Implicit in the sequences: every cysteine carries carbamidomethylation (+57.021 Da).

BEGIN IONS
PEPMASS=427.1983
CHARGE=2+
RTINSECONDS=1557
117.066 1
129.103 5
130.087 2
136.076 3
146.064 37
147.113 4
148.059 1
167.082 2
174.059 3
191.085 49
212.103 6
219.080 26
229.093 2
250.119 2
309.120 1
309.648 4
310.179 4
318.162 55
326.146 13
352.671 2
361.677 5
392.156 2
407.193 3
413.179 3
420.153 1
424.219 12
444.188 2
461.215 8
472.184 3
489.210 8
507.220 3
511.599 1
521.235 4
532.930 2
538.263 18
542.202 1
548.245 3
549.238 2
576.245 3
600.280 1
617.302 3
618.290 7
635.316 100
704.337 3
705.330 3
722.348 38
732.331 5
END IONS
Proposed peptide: MSPNNYK, probability 99%
PTMs: none
Monoisotopic mass: 852.3800 Da
Explained intensity: 81%
Backbone bonds with an ion: 6 of 6
Taxon: Homo sapiens
Ions assigned: y5 at 635.32, y5^2 at 318.16, a2 at 191.09, y6 at 722.35, b2 at 219.08, y4 at 538.26, internal PNN at 326.15, y3 at 424.22, internal PNNY at 489.21, y5-NH3 at 618.29, internal PN at 212.10, y1-H2O at 129.10, y6^2 at 361.68, y4-NH3 at 521.24, y2 at 310.18, y1 at 147.11, y5-NH3^2 at 309.65, y6-H2O at 704.34, y3-NH3 at 407.19, internal SPNN at 413.18, immonium Y at 136.08, y6-H2O^2 at 352.67, internal NNY at 392.16, y1-NH3 at 130.09, internal NN at 229.09

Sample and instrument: The sample analysed here came from Homo sapiens. Digestion: trypsin. Acquired with HCD fragmentation.